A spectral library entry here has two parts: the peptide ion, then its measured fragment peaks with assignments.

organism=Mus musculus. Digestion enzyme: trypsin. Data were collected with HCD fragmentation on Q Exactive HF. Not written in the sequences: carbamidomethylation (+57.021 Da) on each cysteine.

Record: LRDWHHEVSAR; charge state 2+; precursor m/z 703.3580
  694.845=100 precursor-NH3^2
  175.119=60 y1
  640.401=52
  385.219=51 b3
  1021.490=50 y8
  432.257=44 y4
  1136.522=41 y9
  253.166=36 b2-NH3
  694.349=28 precursor-H2O^2
  708.356=28 b5
  110.072=27 immonium H
  698.354=27 y6
  211.398=26
  129.102=23
  673.337=23
  974.455=23 b7
  561.297=19 y5
  1231.581=19 b10
  270.192=19 b2
  1249.611=18
  303.948=17
  229.092=17
  835.410=16 y7
  1203.590=15
  175.847=14
  244.164=13
  686.338=13
  288.203=13
  607.294=13 b10-H2O^2
  272.172=12
  845.407=12 b6
  175.829=12
  537.267=12 b8^2
  147.112=12
  685.839=12
  511.251=11 y8^2
  792.881=11
  487.730=11 b7^2
  461.243=11
  112.087=11 immonium R-NH3
  681.337=10 y6-NH3
  652.293=10
  175.971=9
  685.358=9
  391.202=9
  212.065=8
  796.870=8
  373.208=8
  489.306=8
  1248.626=8
  239.114=8
  361.531=8
  740.373=8
  568.767=8 y9^2
  316.161=7 y3-NH3
  323.188=7
  689.358=7
  569.248=7
  120.082=7
  105.492=7
  946.447=7
  158.092=7 y1-NH3
  97.471=6
  144.554=6
Reliability: 0.99

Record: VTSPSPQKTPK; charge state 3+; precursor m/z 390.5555
  149.023=100
  129.102=29 y1-H2O
  698.421=24 y6
  441.757=23 y8^2
  167.034=22
  173.129=20 a2
  84.081=19 immonium K-NH3
  485.272=19 y9^2
  157.098=15
  185.092=14
  128.107=12
  244.167=11 y2
  785.457=10 y7
  201.124=10 b2
  110.072=9
  882.512=9 y8
  349.712=8 y6^2
  393.228=8 y7^2
  147.113=8 y1
  355.071=7
  161.093=7
  130.087=6 y1-NH3
  189.088=6
  183.114=6 b2-H2O
  432.752=5 y8-H2O^2
  535.799=5 y10^2
  883.504=5
  211.692=5
  345.213=5 y3
  104.053=5
  476.269=5 y9-H2O^2
  254.115=4 internal SPS-H2O
  116.072=4
  218.150=4
  272.124=4 internal SPS
  503.294=4
  226.119=3
  303.957=3
  491.715=3
  340.709=3 y6-H2O^2
  279.159=3
  542.294=3
  650.322=3
  509.273=3
  354.214=3 internal PQK
  226.156=3 y2-H2O
  455.262=3 internal PQKT
  138.091=2
  509.765=2
  639.345=2 internal PSPQKT
  375.717=2
  143.082=2
  249.102=2
  171.077=2
  654.395=2
  384.725=2
  136.076=2
  649.318=2
  175.120=2
  186.125=2
  86.097=2
  198.059=2
  1003.776=2
  116.747=2
Reliability: 0.99

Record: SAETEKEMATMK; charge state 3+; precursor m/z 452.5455
  136.076=100
  531.325=71
  129.102=60 y1-H2O
  416.299=57
  445.719=56
  131.082=49 a2
  890.434=39
  235.144=36
  495.253=33
  147.113=31 y1
  589.344=28
  159.076=23 b2
  175.119=23
  130.086=22 y1-NH3
  303.214=21
  175.072=19
  590.260=17 y10-H2O^2
  322.708=16
  518.303=15
  390.246=15
  348.119=15
  120.081=15
  288.203=15
  718.382=14
  344.127=13
  359.695=13
  403.228=13
  350.690=13
  599.270=13 y10^2
  110.072=12
  102.055=12 immonium E
  581.274=12 y5
  173.055=12
  201.123=11
  203.066=11
  838.411=11 y7
  534.751=11 y9^2
  590.771=10 y10-NH3^2
  130.049=10
  207.112=9
  710.317=9 y6
  514.303=9
  655.335=9
  513.308=9
  187.144=9
  251.149=9
  303.945=9
  266.164=9
  223.106=8
  576.782=8
  644.404=8
  142.122=8
  104.053=8 immonium M
  774.341=8
  278.154=8 y2
  320.121=8
  129.065=8
  215.138=7
  756.334=7
  379.199=7 y3
  487.148=7
  646.312=7 b6
  240.132=7
  259.036=6
Reliability: 0.98